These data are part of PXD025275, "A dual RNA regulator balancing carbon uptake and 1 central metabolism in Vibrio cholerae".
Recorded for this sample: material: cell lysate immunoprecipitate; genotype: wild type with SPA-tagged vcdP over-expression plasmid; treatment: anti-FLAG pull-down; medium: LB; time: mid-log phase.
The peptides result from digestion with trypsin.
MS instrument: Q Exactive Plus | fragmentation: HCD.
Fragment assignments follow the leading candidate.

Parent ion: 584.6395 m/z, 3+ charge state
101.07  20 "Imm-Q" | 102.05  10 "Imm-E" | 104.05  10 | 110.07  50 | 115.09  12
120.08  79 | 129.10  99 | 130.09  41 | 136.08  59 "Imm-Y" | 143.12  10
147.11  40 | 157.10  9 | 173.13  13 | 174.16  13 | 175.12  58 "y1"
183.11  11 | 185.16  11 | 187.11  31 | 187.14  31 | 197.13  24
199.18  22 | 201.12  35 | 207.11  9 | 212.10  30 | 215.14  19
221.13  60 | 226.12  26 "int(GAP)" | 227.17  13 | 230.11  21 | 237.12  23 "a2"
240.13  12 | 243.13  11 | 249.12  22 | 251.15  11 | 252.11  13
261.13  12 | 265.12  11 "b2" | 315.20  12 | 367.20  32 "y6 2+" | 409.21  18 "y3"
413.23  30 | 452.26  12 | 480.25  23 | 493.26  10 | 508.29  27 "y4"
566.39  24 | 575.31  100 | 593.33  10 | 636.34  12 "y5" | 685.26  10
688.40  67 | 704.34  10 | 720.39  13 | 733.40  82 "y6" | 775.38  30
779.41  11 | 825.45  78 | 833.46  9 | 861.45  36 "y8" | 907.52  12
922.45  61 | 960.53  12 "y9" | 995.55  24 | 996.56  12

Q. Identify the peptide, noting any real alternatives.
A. TYGVELEVGAPQVAYR (99%)

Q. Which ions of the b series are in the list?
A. b2.

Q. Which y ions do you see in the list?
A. y1, y3, y4, y5, y6, y8 and y9.